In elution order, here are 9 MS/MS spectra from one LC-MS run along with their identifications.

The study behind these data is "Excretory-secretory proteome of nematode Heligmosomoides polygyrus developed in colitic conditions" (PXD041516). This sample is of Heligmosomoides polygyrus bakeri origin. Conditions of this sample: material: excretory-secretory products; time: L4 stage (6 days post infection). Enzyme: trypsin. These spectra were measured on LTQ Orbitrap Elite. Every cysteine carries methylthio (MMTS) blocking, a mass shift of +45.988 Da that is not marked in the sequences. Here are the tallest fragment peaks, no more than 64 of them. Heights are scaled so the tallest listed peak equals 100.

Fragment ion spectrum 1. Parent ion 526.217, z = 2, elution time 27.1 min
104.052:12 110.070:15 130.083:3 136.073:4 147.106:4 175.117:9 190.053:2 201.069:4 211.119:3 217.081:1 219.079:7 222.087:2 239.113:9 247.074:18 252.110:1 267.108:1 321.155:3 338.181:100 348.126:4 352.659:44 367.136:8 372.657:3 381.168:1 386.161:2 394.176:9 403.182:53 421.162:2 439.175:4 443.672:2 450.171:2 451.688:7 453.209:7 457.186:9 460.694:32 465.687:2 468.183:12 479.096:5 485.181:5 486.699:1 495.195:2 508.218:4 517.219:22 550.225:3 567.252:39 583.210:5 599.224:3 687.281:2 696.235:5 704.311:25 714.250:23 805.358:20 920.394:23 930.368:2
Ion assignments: 104.052 is imm. M, 110.070 is imm. H, 136.073 is imm. Y, 175.117 is y1, 211.119 is internal TH-CO, 217.081 is internal DT, 219.079 is a2, 239.113 is internal TH, 247.074 is b2, 252.110 is internal HN, 321.155 is y2-NH3, 338.181 is y2, 352.659 is y5++, 367.136 is internal HND, 394.176 is y6-H2O++, 403.182 is y6++, 451.688 is y7-H2O++, 453.209 is y3, 457.186 is a4, 460.694 is y7++, 468.183 is internal DTHN, 485.181 is b4, 550.225 is y4-NH3, 567.252 is y4, 599.224 is b5, 687.281 is y5-NH3, 696.235 is b6-H2O, 704.311 is y5, 714.250 is b6, 805.358 is y6
Possible identities:
1) MDTHNDYR (confidence 0.99)
PTMs: none; Bonds covered: 7 of 7; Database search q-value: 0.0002; Source protein: Venom allergen/ancylostoma secreted protein-like 7 isoform 3 (G4XWX6); Taxon: Heligmosomoides polygyrus; Peptide ends: one end was not made by the enzyme; Residues the ladder does not order: none

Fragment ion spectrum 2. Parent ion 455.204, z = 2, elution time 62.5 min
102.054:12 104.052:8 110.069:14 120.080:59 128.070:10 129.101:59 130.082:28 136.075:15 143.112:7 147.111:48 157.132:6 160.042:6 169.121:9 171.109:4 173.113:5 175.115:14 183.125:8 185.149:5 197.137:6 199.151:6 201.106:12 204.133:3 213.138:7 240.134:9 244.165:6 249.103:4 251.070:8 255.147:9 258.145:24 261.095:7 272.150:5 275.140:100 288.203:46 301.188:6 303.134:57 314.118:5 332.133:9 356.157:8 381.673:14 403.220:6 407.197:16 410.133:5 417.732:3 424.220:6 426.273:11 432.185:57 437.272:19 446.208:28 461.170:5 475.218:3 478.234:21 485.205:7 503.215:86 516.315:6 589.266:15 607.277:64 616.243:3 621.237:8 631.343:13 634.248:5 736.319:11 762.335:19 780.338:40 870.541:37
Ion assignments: 102.054 is imm. E, 104.052 is imm. M, 120.080 is imm. F, 129.101 is y1-H2O, 147.111 is y1, 258.145 is y2-H2O, 275.140 is a2, 303.134 is b2, 407.197 is y3, 461.170 is internal EEAM, 475.218 is a4, 478.234 is y4, 485.205 is b4-H2O, 503.215 is b4, 589.266 is y5-H2O, 607.277 is y5, 616.243 is b5-H2O, 736.319 is y6
Possible identities:
1) [Delta:H(2)C(2)]-FEEAMEK (confidence 0.85)
2) something unlisted (confidence 0.15)
PTMs: an acetaldehyde adduct on the N-terminus; Bonds covered: 5 of 6; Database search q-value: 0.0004; Source protein: F-BAR domain-containing protein (HPBE_LOCUS9834, A0A3P7ZEG5); Taxon: Heligmosomoides polygyrus; Residues the ladder does not order: M5-E6

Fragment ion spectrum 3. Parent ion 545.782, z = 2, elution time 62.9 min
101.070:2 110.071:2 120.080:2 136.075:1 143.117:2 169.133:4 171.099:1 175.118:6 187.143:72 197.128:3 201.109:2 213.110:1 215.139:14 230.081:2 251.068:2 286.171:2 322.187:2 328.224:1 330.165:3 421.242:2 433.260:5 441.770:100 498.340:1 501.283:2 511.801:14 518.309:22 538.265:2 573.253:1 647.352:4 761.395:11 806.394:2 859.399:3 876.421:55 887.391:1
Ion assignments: 120.080 is imm. F, 175.118 is y1, 187.143 is a2, 197.128 is b2-H2O, 215.139 is b2, 322.187 is y2, 330.165 is b3, 501.283 is y4-NH3, 518.309 is y4, 573.253 is b5, 647.352 is y5, 761.395 is y6, 859.399 is y7-NH3, 876.421 is y7
Possible identities:
1) TIDNEPVFR (confidence 0.99)
PTMs: none; Bonds covered: 6 of 8; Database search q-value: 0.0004; Source protein: GLOBIN domain-containing protein (HPBE_LOCUS22110, A0A183GHQ6); Taxon: Heligmosomoides polygyrus; Peptide ends: one end was not made by the enzyme; Residues the ladder does not order: T1-I2, P6-V7

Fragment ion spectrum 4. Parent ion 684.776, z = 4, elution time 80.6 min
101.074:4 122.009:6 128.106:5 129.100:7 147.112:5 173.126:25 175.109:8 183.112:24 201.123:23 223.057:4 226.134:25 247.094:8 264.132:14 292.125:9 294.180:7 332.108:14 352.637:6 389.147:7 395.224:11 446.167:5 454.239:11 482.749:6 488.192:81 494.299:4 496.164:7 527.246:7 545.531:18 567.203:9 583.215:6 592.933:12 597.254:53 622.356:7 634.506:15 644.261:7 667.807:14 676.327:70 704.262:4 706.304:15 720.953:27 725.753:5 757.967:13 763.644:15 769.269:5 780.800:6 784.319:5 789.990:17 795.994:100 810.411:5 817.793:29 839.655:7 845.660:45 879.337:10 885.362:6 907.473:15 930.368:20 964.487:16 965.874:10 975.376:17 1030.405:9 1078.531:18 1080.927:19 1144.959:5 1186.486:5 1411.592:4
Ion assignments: 173.126 is a2, 183.112 is b2-H2O, 201.123 is b2, 332.108 is b3-H2O, 352.637 is y6++, 488.192 is y9++, 496.164 is y4, 527.246 is internal PQTEA, 545.531 is y16+++, 567.203 is y5, 644.261 is y19+++, 704.262 is y6, 720.953 is y21+++, 725.753 is y14++, 763.644 is y22+++, 769.269 is y15++, 795.994 is y23+++, 817.793 is y16++, 845.660 is y24+++, 879.337 is y25+++, 930.368 is y18++, 975.376 is y9, 1030.405 is y20++, 1080.927 is y21++, 1144.959 is y22++
Possible identities:
1) VTCPQTEAPKPSGGPCDPSSHAGCDR at M+1 (confidence 0.99)
PTMs: only the fixed ones; Bonds covered: 15 of 25; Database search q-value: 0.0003; Residues the ladder does not order: P9-K10, G13-D17, P18-S20, G23-R26

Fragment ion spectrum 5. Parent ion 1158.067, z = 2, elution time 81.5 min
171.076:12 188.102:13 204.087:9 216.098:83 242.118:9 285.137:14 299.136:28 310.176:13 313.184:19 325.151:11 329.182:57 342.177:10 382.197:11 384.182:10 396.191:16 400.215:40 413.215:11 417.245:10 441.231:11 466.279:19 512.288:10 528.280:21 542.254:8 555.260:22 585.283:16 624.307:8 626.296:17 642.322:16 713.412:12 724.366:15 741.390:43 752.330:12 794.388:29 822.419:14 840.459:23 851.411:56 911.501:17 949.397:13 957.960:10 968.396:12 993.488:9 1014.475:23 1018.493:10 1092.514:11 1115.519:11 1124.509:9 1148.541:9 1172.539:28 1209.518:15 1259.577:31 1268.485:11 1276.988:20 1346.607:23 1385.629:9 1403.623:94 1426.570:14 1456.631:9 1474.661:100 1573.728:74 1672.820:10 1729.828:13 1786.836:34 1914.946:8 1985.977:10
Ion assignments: 188.102 is a2, 216.098 is b2, 310.176 is y2, 329.182 is b3, 342.177 is internal QGGV, 400.215 is b4, 528.280 is b5, 555.260 is y4, 624.307 is b7-H2O, 626.296 is y5, 642.322 is b7, 724.366 is b8-NH3, 741.390 is b8, 794.388 is y7, 840.459 is b9, 851.411 is y8, 911.501 is b10, 957.960 is y20++, 993.488 is y21++, 1014.475 is y9, 1115.519 is y10, 1148.541 is prec-H2O++, 1172.539 is y11, 1259.577 is y12, 1346.607 is y13, 1385.629 is y14-H2O, 1403.623 is y14, 1456.631 is y15-H2O, 1474.661 is y15, 1573.728 is y16, 1672.820 is y17, 1729.828 is y18, 1786.836 is y19, 1985.977 is y21
Possible identities:
1) SQIAQGGVVAGSSGTYGPAANMYK at M+1 (confidence 0.99)
PTMs: none; Bonds covered: 19 of 23; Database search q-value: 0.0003; Source protein: Venom allergen/ancylostoma secreted protein-like 17 (G4XWY5); Taxon: Heligmosomoides polygyrus; Residues the ladder does not order: S1-Q2, P18-A19, N21-M22, Y23-K24

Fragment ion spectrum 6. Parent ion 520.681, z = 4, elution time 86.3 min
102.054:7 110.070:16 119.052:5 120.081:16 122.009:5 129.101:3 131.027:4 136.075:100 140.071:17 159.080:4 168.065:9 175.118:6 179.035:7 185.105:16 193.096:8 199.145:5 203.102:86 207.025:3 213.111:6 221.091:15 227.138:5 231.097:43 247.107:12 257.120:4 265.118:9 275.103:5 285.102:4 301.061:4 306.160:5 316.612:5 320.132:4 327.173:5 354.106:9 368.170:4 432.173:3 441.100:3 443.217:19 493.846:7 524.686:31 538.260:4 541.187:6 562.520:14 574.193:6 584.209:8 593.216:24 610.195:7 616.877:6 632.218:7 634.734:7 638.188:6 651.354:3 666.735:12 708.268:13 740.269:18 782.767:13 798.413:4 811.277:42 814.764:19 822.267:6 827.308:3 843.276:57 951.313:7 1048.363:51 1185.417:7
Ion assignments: 102.054 is imm. E, 110.070 is imm. H, 120.081 is imm. F, 136.075 is imm. Y, 175.118 is y1, 193.096 is internal YG-CO, 203.102 is a2, 207.025 is internal GC, 221.091 is internal YG, 231.097 is b2, 285.102 is internal M[Oxidation]H, 306.160 is y2, 432.173 is internal FM[Oxidation]H, 443.217 is y3, 493.846 is y11+++, 524.686 is y8++, 562.520 is y13+++, 584.209 is y9-H2O++, 593.216 is y9++, 616.877 is y14+++, 634.734 is y10-CH4SO++, 666.735 is y10++, 708.268 is y11-CH4SO++, 740.269 is y11++, 782.767 is y12-CH4SO++, 811.277 is y13-CH4SO++, 814.764 is y12++, 822.267 is y6, 843.276 is y13++, 951.313 is y7, 1048.363 is y8, 1185.417 is y9
Possible identities:
1) TEYGCFM[Oxidation]HPEDCDHMR at M+1 (confidence 0.99)
PTMs: oxidation on M7; Bonds covered: 12 of 15; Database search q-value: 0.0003; Source protein: Reticulocalbin-3 (HPBE_LOCUS7240, A0A183FJM4); Taxon: Heligmosomoides polygyrus; Residues the ladder does not order: T1-E2, D11-D13

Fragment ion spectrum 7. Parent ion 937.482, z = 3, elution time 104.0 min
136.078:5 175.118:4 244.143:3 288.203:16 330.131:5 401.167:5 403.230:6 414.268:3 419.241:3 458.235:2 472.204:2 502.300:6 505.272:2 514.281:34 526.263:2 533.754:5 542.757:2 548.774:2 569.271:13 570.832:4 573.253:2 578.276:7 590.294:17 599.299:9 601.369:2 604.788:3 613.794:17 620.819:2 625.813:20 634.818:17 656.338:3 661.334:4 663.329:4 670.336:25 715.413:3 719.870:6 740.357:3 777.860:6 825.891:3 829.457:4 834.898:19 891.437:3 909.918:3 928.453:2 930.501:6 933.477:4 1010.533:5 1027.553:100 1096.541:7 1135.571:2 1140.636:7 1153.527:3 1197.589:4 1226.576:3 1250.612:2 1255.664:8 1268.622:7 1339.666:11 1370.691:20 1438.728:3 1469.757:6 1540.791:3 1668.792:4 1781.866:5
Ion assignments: 136.078 is imm. Y, 175.118 is y1, 288.203 is y2, 330.131 is internal VDD, 401.167 is internal AVDD, 403.230 is y3, 419.241 is b4, 458.235 is b9-H2O++, 502.300 is y4, 505.272 is y9-H2O++, 514.281 is y9++, 526.263 is internal PTNNV, 548.774 is b10++, 590.294 is b11-H2O++, 599.299 is b11++, 601.369 is y5, 625.813 is b12-H2O++, 634.818 is b12++, 661.334 is b13-H2O++, 670.336 is b13++, 715.413 is y6, 719.870 is b14++, 825.891 is b16-H2O++, 829.457 is y7, 834.898 is b16++, 891.437 is b17++, 930.501 is y8, 933.477 is b9, 1010.533 is y9-NH3, 1027.553 is y9, 1096.541 is b10, 1140.636 is y10, 1197.589 is b11, 1250.612 is b12-H2O, 1255.664 is y11, 1268.622 is b12, 1339.666 is b13, 1370.691 is y12, 1438.728 is b14, 1469.757 is y13, 1540.791 is y14, 1668.792 is b16, 1781.866 is b17
Possible identities:
1) IPAHPSQTTYTAAVDDLPTNNVVDLR at M+2 (confidence 0.99)
PTMs: none; Bonds covered: 18 of 25; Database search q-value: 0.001; Residues the ladder does not order: I1-H4, P5-T9

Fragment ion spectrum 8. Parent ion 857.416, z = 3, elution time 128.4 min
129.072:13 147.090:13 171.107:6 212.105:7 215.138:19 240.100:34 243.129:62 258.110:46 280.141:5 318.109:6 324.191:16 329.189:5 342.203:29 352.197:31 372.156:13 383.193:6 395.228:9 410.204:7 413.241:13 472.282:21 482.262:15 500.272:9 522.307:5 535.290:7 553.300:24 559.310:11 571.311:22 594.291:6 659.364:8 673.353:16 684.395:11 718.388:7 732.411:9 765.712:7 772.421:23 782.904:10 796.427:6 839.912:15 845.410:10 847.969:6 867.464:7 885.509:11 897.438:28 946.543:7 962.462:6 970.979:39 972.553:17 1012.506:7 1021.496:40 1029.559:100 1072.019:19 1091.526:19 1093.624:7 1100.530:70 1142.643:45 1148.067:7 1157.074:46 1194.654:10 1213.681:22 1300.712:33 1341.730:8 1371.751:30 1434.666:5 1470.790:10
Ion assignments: 240.100 is b2-H2O, 258.110 is b2, 352.197 is y3, 410.204 is b4-H2O, 522.307 is y5, 659.364 is y6, 718.388 is y13++, 782.904 is y14++, 796.427 is y7, 867.464 is y8, 897.438 is y16++, 962.462 is y17-NH3++, 970.979 is y17++, 1012.506 is y18-H2O++, 1021.496 is y18++, 1072.019 is y19++, 1091.526 is y20-H2O++, 1100.530 is y20++, 1148.067 is y21-H2O++, 1157.074 is y21++
Possible identities:
1) EQLGTTFNDEAQQQLAHHGLPHV (confidence 0.98)
PTMs: none; Bonds covered: 13 of 22; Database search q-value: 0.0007; Source protein: GLOBIN domain-containing protein (HPBE_LOCUS8958, A0A183FNA3); Taxon: Heligmosomoides polygyrus; Peptide ends: one end was not made by the enzyme; Residues the ladder does not order: E1-Q2, N8-D9, A11-L15, G19-L20, P21-V23

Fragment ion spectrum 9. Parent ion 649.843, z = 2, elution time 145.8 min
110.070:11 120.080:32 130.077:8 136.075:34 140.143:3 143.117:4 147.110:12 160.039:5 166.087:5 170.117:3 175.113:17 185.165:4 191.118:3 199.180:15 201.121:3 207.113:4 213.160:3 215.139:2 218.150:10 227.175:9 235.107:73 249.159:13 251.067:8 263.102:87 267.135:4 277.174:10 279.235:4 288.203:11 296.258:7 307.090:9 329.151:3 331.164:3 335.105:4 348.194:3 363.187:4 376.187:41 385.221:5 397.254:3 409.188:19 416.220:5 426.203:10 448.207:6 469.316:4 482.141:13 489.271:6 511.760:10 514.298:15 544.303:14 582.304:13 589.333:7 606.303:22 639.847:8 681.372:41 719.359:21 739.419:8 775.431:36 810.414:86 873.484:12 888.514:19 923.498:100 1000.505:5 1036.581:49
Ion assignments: 120.080 is imm. F, 136.075 is imm. Y, 166.087 is y1, 199.180 is internal LL-CO, 227.175 is internal LL, 235.107 is a2, 263.102 is b2, 329.151 is y2, 348.194 is a3, 376.187 is b3, 385.221 is internal EVR, 426.203 is y3, 489.271 is b4, 582.304 is y4, 681.372 is y5, 810.414 is y6, 873.484 is b7, 923.498 is y7, 1036.581 is y8
Possible identities:
1) DFLLEVRPYF (confidence 0.99)
PTMs: none; Bonds covered: 8 of 9; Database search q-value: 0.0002; Source protein: GST N-terminal domain-containing protein (HPBE_LOCUS19798, A0A183GCB3); Taxon: Heligmosomoides polygyrus; Peptide ends: one end was not made by the enzyme; Residues the ladder does not order: D1-F2